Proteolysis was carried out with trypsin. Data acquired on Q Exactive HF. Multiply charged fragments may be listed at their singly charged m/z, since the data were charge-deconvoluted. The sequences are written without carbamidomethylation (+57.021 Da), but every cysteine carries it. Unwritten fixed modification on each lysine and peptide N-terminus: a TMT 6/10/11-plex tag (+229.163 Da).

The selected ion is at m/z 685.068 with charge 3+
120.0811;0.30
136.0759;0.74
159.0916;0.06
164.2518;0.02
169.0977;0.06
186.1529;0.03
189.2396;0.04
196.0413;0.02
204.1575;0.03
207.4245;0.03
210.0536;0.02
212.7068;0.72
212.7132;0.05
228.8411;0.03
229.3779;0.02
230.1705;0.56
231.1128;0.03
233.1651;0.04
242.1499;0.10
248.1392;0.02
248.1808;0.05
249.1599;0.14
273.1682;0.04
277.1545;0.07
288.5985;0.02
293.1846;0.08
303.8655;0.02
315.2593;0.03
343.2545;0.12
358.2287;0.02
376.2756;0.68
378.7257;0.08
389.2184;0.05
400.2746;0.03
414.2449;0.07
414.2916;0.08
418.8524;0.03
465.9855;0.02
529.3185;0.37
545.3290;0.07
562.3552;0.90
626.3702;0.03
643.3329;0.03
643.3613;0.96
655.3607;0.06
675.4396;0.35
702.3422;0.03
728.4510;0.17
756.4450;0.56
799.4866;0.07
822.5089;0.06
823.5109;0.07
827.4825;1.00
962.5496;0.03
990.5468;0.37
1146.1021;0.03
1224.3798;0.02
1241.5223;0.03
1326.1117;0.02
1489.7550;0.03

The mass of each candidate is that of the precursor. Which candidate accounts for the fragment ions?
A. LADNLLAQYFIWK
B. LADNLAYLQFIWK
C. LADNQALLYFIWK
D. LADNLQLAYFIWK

Candidate B: LADNLAYLQFIWK. Matches among the b and y ions: 9 for A, 11 for B, 8 for C and 9 for D.

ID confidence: confident, 99%
Marked peaks: immonium F = 120.0811 | immonium Y = 136.0759 | immonium W = 159.0916 | tag ion = 230.1705 | internal LQ = 242.1499 | internal YL-CO = 249.1599 | y2-NH3^2 = 273.1682 | internal YL = 277.1545 | a1 = 315.2593 | b1 = 343.2545 | y1 = 376.2756 | internal LQF = 389.2184 | b2 = 414.2916 | b3 = 529.3185 | y2-NH3 = 545.3290 | y2 = 562.3552 | b4 = 643.3613 | y3 = 675.4396 | a5 = 728.4510 | b5 = 756.4450 | a6 = 799.4866 | y4 = 822.5089 | b6 = 827.4825 | a7 = 962.5496 | b7 = 990.5468